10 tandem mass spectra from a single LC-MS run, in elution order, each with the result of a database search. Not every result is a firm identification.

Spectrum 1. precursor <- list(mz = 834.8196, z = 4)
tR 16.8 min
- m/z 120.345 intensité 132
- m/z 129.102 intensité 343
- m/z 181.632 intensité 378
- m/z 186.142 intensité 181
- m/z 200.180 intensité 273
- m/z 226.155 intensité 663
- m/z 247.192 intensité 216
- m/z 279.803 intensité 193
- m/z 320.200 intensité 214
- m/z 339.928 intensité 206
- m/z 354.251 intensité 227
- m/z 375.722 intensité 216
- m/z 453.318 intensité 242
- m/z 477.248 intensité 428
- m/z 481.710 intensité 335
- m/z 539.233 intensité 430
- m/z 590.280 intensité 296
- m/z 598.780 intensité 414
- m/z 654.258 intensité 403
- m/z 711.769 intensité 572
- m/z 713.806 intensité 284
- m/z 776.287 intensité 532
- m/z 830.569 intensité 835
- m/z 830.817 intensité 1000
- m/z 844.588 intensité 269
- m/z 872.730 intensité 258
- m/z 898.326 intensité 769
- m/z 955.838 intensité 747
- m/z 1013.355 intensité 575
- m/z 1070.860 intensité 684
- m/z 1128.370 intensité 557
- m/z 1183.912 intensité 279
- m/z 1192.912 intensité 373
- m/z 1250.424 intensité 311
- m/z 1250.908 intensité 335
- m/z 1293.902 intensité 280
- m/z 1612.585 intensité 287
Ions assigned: 481.710 (y7(2+)); 539.233 (y8(2+)); 654.258 (y10(2+)); 711.769 (y11(2+)); 776.287 (y12(2+)); 898.326 (y14(2+)); 955.838 (y15(2+)); 1013.355 (y16(2+)); 1070.860 (y17(2+)); 1128.370 (y18(2+)); 1192.912 (y19(2+)); 1250.424 (y20(2+)); 1293.902 (y21(2+)); 226.155 (b2); 354.251 (b3); 375.722 (b7(2+)); 598.780 (b11(2+)); 713.806 (b13(2+)); 1183.912 (y19-H2O(2+)); 830.569 (precursor-NH3(4+)); 830.817 (precursor-NH3(4+) M+1)
First choice: KPKPGNQSDEDDDDEDEDDDDEEDERER
Confidence in the match: 0.99
Mass error: -2.5 ppm | Bonds covered: 15 of 27

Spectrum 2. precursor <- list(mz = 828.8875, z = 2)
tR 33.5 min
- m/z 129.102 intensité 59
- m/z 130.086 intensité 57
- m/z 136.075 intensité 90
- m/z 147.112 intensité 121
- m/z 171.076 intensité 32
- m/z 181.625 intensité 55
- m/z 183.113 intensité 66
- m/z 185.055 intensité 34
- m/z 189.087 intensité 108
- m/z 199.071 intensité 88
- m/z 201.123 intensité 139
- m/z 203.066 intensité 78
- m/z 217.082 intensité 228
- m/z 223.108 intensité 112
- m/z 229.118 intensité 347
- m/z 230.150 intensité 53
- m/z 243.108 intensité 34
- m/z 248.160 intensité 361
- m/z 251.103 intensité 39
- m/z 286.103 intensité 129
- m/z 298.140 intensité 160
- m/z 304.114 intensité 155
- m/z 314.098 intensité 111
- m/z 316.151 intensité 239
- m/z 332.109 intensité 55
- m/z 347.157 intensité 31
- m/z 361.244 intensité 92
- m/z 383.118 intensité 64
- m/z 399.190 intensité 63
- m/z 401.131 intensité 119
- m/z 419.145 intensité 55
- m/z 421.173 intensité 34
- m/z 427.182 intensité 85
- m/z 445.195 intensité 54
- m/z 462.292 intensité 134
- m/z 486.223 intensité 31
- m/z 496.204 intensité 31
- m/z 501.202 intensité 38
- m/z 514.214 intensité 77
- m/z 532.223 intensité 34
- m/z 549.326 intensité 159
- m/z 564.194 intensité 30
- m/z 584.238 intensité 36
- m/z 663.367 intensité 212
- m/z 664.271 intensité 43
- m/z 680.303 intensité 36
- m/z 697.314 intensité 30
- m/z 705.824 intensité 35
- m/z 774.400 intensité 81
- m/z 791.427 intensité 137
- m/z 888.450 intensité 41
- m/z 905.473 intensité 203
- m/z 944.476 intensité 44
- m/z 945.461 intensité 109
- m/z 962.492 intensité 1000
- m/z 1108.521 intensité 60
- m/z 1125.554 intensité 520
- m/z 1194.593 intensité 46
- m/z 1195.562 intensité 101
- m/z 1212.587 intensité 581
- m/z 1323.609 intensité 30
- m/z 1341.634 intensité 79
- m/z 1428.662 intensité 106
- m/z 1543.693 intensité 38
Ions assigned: 147.112 (y1); 248.160 (y2); 361.244 (y3); 462.292 (y4); 549.326 (y5); 663.367 (y6); 791.427 (y7); 905.473 (y8); 962.492 (y9); 1125.554 (y10); 1212.587 (y11); 1341.634 (y12); 1428.662 (y13); 1543.693 (y14); 229.118 (b2); 316.151 (b3); 445.195 (b4); 532.223 (b5); 129.102 (y1-H2O); 130.086 (y1-NH3); 230.150 (y2-H2O); 774.400 (y7-NH3); 888.450 (y8-NH3); 944.476 (y9-H2O); 945.461 (y9-NH3); 1108.521 (y10-NH3); 1194.593 (y11-H2O); 1195.562 (y11-NH3); 1323.609 (y12-H2O); 705.824 (y13-H2O(2+)); 298.140 (b3-H2O); 427.182 (b4-H2O); 514.214 (b5-H2O); 201.123 (a2); 171.076 (internal ST-H2O); 185.055 (internal DS-H2O); 189.087 (internal ST); 199.071 (internal SE-H2O); 203.066 (internal DS); 217.082 (internal SE); 223.108 (internal SY-CO); 243.108 (internal NQ); 251.103 (internal SY); 286.103 (internal SES-H2O); 304.114 (internal SES); 314.098 (internal DSE-H2O); 332.109 (internal DSE); 136.075 (Y immonium)
First choice: LDSESYGNQNSTITK
Confidence in the match: 0.99
Mass error: -2.1 ppm | Bonds covered: 14 of 14

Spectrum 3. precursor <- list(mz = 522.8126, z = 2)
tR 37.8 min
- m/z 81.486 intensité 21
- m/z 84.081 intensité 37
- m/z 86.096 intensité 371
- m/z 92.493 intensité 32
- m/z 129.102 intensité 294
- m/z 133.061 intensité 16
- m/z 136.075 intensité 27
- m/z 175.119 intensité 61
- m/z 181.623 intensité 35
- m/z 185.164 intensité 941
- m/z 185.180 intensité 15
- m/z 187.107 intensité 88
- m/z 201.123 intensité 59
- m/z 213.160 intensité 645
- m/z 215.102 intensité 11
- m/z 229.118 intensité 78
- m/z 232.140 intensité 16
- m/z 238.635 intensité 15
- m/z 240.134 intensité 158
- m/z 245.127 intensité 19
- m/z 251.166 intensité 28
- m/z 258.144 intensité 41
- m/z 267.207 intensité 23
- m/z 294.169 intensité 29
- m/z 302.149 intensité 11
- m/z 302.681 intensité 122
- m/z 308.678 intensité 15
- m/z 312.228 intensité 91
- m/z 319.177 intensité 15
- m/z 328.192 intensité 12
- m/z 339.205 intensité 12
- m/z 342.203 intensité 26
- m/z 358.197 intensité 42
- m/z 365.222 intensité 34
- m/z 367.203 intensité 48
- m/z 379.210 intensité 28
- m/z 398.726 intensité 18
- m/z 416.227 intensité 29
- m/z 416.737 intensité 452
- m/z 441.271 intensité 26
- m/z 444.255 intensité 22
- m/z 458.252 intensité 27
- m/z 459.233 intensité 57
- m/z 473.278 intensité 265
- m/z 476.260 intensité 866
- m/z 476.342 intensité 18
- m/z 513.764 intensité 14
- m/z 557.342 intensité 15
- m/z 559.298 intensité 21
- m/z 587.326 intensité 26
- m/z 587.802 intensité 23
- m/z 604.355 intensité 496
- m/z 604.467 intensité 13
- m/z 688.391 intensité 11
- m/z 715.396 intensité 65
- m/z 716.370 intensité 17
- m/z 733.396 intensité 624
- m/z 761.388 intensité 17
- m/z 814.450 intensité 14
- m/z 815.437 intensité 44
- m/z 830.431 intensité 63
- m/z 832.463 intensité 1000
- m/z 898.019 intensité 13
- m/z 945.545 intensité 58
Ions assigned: 175.119 (y1); 232.140 (y2); 379.210 (y3); 476.260 (y4); 238.635 (y4(2+)); 604.355 (y5); 302.681 (y5(2+)); 733.396 (y6); 367.203 (y6(2+)); 832.463 (y7); 416.737 (y7(2+)); 945.545 (y8); 473.278 (y8(2+)); 213.160 (b2); 312.228 (b3); 441.271 (b4); 458.252 (y4-H2O); 459.233 (y4-NH3); 587.326 (y5-NH3); 294.169 (y5-NH3(2+)); 716.370 (y6-NH3); 358.197 (y6-H2O(2+)); 814.450 (y7-H2O); 815.437 (y7-NH3); 185.164 (a2); 201.123 (internal VE-CO); 229.118 (internal VE); 240.134 (internal EK-H2O); 245.127 (internal PF); 258.144 (internal EK); 302.149 (internal PFG); 342.203 (internal IVE); 84.081 (K-NH3 immonium); 86.096 (L/I immonium)
First choice: VIVEKPFGR
Confidence in the match: 0.99
Mass error: -2.0 ppm | Bonds covered: 8 of 8

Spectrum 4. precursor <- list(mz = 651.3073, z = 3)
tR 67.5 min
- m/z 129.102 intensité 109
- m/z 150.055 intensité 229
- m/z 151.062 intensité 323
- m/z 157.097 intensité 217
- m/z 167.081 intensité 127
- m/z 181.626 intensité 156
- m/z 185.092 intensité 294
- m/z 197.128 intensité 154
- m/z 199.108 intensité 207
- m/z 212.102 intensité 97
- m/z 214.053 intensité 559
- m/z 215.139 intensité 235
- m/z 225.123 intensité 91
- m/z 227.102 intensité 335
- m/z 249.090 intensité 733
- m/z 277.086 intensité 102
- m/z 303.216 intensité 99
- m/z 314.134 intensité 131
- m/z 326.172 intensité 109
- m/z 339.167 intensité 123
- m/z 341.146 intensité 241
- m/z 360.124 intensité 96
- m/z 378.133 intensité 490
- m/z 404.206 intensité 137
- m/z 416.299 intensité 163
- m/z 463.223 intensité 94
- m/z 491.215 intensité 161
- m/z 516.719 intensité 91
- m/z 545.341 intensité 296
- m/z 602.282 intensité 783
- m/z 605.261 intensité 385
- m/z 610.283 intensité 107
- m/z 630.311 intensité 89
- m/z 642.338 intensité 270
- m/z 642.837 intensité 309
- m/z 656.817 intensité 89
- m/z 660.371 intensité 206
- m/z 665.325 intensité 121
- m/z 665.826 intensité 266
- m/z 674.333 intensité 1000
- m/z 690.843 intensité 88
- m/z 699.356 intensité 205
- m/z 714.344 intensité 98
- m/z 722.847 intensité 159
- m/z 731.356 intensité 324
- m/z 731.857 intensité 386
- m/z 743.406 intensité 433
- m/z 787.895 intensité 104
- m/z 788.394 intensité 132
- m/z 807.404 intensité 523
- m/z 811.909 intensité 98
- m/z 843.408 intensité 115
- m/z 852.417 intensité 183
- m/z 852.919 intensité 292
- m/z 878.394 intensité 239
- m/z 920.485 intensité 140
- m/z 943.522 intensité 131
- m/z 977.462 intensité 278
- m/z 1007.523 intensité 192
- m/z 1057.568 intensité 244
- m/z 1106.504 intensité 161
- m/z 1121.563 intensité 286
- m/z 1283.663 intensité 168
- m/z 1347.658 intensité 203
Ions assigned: 303.216 (y2); 416.299 (y3); 545.341 (y4); 660.371 (y5); 807.404 (y6); 404.206 (y6(2+)); 920.485 (y7); 1007.523 (y8); 1121.563 (y9); 1347.658 (y11); 674.333 (y11(2+)); 731.356 (y12(2+)); 787.895 (y13(2+)); 852.417 (y14(2+)); 249.090 (b2); 378.133 (b3); 491.215 (b4); 605.261 (b5); 129.102 (y1-H2O); 743.406 (y6-CH4SO); 943.522 (y8-CH4SO); 1057.568 (y9-CH4SO); 1283.663 (y11-CH4SO); 642.338 (y11-CH4SO(2+)); 665.325 (y11-H2O(2+)); 665.826 (y11-NH3(2+)); 699.356 (y12-CH4SO(2+)); 722.847 (y12-NH3(2+)); 843.408 (y14-H2O(2+)); 185.092 (b2-CH4SO); 314.134 (b3-CH4SO); 360.124 (b3-H2O); 463.223 (a4); 199.108 (internal PE-CO); 212.102 (internal NP); 227.102 (internal PE); 277.086 (internal M[Oxidation]E); 341.146 (internal NPE); 642.837 (y11-CH4SO(2+) M+1); 731.857 (y12(2+) M+1); 788.394 (y13(2+) M+1); 852.919 (y14(2+) M+1)
First choice: TM[Oxidation]EINPENSIM[Oxidation]DELRK
Confidence in the match: 0.99
Mass error: -1.3 ppm | Bonds covered: 12 of 15

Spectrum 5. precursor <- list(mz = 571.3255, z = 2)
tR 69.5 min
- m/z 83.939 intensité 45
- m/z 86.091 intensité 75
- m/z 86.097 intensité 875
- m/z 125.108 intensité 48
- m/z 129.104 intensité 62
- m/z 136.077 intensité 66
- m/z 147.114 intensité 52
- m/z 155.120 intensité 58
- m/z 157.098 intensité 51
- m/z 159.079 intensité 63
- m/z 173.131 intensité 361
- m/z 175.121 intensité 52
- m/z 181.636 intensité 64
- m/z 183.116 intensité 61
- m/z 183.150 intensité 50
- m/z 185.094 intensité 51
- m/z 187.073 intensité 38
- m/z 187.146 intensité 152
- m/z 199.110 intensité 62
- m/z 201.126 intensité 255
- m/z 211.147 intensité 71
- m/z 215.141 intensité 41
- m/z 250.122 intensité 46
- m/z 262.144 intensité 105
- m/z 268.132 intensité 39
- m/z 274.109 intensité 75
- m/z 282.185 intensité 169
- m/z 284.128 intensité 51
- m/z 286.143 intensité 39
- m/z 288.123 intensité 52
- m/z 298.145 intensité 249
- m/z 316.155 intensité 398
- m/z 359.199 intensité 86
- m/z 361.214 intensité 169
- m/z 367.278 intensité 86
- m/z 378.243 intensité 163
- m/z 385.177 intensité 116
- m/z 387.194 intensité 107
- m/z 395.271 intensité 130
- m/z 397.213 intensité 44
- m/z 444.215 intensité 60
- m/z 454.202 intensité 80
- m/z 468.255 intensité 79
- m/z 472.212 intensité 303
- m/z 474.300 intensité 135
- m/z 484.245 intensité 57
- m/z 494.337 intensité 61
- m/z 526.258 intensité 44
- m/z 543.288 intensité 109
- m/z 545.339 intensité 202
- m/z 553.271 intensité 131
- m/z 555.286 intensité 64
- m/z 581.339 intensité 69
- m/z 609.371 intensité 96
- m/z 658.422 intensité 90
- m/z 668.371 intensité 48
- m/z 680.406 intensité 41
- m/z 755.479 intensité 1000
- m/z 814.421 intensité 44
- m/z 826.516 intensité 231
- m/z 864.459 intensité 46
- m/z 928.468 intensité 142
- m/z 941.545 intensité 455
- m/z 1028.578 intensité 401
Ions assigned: 147.114 (y1); 262.144 (y2); 361.214 (y3); 474.300 (y4); 545.339 (y5); 658.422 (y6); 755.479 (y7); 378.243 (y7(2+)); 826.516 (y8); 941.545 (y9); 1028.578 (y10); 201.126 (b2); 316.155 (b3); 387.194 (b4); 484.245 (b5); 668.371 (b7); 129.104 (y1-H2O); 183.116 (b2-H2O); 298.145 (b3-H2O); 173.131 (a2); 359.199 (a4); 159.079 (internal DA-CO); 183.150 (internal PL-CO); 187.073 (internal DA); 211.147 (internal PL); 274.109 (internal SDA); 282.185 (internal APL); 284.128 (internal DAP); 395.271 (internal PLAI); 397.213 (internal DAPL); 609.371 (internal PLAIVD); 86.097 (L/I immonium)
First choice: LSDAPLAIVDK
Confidence in the match: 0.99
Mass error: -2.3 ppm | Bonds covered: 10 of 10

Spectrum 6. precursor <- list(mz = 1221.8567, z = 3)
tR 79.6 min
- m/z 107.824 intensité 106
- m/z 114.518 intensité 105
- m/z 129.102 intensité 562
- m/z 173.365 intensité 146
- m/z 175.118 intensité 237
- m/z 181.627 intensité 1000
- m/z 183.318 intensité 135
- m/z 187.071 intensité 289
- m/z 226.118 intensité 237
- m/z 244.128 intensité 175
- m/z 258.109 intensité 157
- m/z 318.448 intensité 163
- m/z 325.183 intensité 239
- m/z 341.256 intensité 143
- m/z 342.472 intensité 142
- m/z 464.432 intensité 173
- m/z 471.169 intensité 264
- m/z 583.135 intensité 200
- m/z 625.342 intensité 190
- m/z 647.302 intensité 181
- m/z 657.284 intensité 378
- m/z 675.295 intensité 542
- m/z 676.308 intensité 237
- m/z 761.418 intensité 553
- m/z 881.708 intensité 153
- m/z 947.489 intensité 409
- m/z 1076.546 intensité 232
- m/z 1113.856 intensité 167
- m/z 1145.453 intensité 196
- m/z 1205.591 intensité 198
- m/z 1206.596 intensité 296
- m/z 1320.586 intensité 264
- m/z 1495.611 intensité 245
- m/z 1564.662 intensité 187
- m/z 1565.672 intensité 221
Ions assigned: 175.118 (y1); 761.418 (y7); 947.489 (y8); 1076.546 (y9); 1205.591 (y10); 1320.586 (y11); 1564.662 (y13); 187.071 (b2); 675.295 (b7); 1145.453 (b11); 244.128 (y4-NH3(2+)); 657.284 (b7-H2O); 258.109 (internal QE); 325.183 (internal PVQ); 471.169 (internal PEED); 1565.672 (y13 M+1)
First choice: GESSDKAPEEDPVQEKEEDDEDEEWGSLESLR
Confidence in the match: 0.90
Mass error: -0.6 ppm | Bonds covered: 10 of 31

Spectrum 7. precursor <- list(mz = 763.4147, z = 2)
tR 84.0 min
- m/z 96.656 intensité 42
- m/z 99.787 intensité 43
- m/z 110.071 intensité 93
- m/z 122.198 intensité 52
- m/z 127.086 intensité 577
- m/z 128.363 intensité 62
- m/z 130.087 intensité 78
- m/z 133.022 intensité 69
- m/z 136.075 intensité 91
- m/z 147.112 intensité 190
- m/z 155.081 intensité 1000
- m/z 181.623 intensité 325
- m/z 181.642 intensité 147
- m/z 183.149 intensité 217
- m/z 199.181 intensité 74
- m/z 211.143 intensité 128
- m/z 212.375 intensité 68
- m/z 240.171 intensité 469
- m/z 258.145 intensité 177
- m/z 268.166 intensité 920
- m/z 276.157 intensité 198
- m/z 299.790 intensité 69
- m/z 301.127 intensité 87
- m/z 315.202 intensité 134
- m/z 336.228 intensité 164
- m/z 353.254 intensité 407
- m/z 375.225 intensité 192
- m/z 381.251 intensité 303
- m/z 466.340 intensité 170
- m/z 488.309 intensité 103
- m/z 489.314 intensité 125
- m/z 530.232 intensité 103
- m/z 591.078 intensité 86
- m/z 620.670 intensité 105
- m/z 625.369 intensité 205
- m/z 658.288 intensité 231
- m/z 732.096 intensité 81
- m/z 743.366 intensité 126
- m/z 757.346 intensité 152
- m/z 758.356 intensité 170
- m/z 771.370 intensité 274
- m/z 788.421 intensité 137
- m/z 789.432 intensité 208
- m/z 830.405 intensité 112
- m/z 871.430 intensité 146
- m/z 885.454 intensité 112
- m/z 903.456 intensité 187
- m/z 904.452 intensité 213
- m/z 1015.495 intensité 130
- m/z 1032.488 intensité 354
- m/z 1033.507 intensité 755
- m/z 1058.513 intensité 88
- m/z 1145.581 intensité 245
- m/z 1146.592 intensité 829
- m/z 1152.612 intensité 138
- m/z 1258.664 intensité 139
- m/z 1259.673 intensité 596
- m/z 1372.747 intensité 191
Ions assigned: 147.112 (y1); 276.157 (y2); 375.225 (y3); 488.309 (y4); 625.369 (y5); 788.421 (y6); 903.456 (y7); 1032.488 (y8); 1145.581 (y9); 1258.664 (y10); 155.081 (b2); 268.166 (b3); 381.251 (b4); 130.087 (y1-NH3); 258.145 (y2-H2O); 885.454 (y7-H2O); 127.086 (a2); 240.171 (a3); 353.254 (a4); 183.149 (internal PI-CO); 211.143 (internal PI); 301.127 (internal YH); 110.071 (H immonium); 136.075 (Y immonium); 904.452 (y7 M+1)
First choice: GPILLEDYHLVEK
Confidence in the match: 0.99
Mass error: -2.6 ppm | Bonds covered: 11 of 12

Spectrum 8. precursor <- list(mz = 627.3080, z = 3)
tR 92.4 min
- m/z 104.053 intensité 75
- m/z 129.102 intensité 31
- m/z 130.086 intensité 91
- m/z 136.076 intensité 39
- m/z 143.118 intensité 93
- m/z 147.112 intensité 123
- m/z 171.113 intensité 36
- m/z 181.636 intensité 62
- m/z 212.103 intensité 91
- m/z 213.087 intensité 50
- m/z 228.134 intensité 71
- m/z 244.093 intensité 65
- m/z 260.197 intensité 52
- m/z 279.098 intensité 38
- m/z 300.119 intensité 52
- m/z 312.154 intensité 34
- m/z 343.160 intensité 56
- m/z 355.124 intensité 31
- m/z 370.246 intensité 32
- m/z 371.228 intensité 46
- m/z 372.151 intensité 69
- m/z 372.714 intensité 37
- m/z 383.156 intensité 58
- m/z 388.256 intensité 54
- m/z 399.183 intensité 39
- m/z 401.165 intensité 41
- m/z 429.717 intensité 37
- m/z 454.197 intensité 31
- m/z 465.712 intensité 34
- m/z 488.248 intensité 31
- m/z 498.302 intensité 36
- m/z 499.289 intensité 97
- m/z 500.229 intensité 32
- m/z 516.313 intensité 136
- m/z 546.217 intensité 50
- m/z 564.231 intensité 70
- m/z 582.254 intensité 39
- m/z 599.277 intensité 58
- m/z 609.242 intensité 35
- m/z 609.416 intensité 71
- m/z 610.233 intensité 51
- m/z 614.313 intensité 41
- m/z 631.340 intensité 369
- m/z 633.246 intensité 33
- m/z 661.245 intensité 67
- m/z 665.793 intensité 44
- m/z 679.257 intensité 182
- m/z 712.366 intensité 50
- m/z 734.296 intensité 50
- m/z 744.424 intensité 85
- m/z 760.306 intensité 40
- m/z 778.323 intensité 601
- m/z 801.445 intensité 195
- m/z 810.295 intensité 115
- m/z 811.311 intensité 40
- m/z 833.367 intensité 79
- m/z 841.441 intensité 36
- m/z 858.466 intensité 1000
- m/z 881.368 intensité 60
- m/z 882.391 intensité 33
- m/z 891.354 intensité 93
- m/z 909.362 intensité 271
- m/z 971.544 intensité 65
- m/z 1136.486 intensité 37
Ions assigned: 147.112 (y1); 260.197 (y2); 388.256 (y3); 516.313 (y4); 631.340 (y5); 744.424 (y6); 372.714 (y6(2+)); 801.445 (y7); 858.466 (y8); 971.544 (y9); 312.154 (b3); 399.183 (b4); 500.229 (b5); 778.323 (b7); 909.362 (b8); 1136.486 (b11); 129.102 (y1-H2O); 130.086 (y1-NH3); 370.246 (y3-H2O); 371.228 (y3-NH3); 498.302 (y4-H2O); 499.289 (y4-NH3); 614.313 (y5-NH3); 841.441 (y8-NH3); 760.306 (b7-H2O); 891.354 (b8-H2O); 881.368 (a8); 143.118 (internal IG-CO); 171.113 (internal IG); 213.087 (internal PD); 228.134 (internal IGG); 244.093 (internal DQ); 279.098 (internal YD); 300.119 (internal PDS); 343.160 (internal GGLD); 372.151 (internal DQQ); 401.165 (internal PDST); 564.231 (internal PDSTY); 679.257 (internal PDSTYD); 104.053 (M immonium); 136.076 (Y immonium)
First choice: VPDSTYDMIGGLDQQIK
Confidence in the match: 0.99
Mass error: -0.6 ppm | Bonds covered: 13 of 16

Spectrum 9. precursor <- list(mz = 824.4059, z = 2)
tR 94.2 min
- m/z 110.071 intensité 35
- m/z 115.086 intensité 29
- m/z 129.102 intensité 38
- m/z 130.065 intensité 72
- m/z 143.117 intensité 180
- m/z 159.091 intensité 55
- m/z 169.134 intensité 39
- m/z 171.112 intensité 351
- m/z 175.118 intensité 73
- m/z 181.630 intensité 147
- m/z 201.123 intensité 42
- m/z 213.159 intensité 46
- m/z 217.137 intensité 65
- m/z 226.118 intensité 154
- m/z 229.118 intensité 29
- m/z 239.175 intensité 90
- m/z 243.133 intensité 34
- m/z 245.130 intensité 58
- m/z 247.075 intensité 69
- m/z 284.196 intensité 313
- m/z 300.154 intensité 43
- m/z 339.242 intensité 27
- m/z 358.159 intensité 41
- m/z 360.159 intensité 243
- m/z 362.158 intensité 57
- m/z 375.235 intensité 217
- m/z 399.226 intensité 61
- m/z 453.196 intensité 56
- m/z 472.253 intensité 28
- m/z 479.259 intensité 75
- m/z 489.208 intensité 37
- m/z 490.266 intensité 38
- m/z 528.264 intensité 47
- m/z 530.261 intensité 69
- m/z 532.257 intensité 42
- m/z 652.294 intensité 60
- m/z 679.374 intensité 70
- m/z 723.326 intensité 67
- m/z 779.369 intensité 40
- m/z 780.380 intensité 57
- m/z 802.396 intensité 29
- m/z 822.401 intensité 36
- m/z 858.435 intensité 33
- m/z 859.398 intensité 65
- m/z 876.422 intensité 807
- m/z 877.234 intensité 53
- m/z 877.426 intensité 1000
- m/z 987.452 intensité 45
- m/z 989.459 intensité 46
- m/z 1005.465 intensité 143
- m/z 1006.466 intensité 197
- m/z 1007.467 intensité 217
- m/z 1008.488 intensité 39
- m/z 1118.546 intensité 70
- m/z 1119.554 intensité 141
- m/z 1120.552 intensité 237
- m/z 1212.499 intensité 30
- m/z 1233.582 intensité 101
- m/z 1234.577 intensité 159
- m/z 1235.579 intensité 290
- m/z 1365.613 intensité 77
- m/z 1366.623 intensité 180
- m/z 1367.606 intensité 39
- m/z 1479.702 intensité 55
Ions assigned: 175.118 (y1); 375.235 (y3); 490.266 (y4); 779.369 (y7); 876.422 (y8); 1005.465 (y9); 1118.546 (y10); 1233.582 (y11); 171.112 (b2); 284.196 (b3); 530.261 (b5); 472.253 (y4-H2O); 859.398 (y8-NH3); 987.452 (y9-H2O); 780.380 (y14-NH3(2+)); 143.117 (a2); 358.159 (internal DLE); 360.159 (internal LMD)
First choice: AVLMDLEPGTMDSLR
Confidence in the match: 0.65
Also possible: AVLMDLEPGTMDSIR [0.30]
These differ only by I and L, which have the same mass.

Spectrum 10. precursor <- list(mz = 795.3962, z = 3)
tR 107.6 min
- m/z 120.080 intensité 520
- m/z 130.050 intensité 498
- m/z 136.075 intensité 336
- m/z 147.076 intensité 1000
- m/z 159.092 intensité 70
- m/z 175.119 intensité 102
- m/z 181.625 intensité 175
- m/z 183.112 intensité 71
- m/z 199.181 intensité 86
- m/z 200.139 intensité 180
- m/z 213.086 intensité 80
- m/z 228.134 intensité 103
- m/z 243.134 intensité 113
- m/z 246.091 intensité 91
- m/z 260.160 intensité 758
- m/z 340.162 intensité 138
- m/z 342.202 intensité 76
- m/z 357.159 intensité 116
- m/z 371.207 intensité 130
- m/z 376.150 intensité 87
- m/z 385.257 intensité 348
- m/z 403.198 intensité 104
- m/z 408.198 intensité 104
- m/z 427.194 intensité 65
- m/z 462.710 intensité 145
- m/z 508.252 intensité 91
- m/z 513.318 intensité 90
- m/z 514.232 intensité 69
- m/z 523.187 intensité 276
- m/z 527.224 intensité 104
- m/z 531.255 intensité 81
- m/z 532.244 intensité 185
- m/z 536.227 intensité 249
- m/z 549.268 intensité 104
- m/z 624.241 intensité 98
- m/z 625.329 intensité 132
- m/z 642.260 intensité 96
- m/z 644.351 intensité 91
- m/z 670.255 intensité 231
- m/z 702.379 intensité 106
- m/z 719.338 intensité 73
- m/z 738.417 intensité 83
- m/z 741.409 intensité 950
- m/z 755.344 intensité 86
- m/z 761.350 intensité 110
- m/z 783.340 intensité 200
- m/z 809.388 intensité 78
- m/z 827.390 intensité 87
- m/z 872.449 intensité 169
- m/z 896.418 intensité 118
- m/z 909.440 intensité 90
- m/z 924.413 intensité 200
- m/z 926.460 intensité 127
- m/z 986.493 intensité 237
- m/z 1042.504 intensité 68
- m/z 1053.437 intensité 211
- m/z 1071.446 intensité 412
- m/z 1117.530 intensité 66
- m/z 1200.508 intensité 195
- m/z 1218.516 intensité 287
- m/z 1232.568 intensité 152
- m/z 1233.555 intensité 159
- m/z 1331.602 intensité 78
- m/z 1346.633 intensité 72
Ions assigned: 175.119 (y1); 385.257 (y3); 513.318 (y4); 644.351 (y5); 741.409 (y6); 371.207 (y6(2+)); 872.449 (y7); 986.493 (y8); 1117.530 (y9); 1232.568 (y10); 827.390 (b8); 926.460 (b9); 213.086 (b2-H2O); 809.388 (b8-H2O); 909.440 (b9-NH3); 340.162 (internal PQN); 342.202 (internal IID); 357.159 (internal PMQ); 427.194 (internal PQNS); 625.329 (internal PQNSVV)
First choice: ETAPQNSVVIIDMNMPMQPLR
Confidence in the match: 0.99
Mass error: -1.3 ppm | Bonds covered: 11 of 20

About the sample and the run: The sample was sourced from Arabidopsis thaliana. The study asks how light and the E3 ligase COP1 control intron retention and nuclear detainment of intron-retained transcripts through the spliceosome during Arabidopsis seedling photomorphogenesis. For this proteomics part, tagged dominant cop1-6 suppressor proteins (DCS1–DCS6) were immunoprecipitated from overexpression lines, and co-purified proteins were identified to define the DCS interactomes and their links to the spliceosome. Sample conditions: genotype: DCS2 overexpression (YFP tag); treatment: immunoprecipitation bait DCS2 (YFP tag). Digestion was done with trypsin. Setup: Orbitrap Fusion, HCD.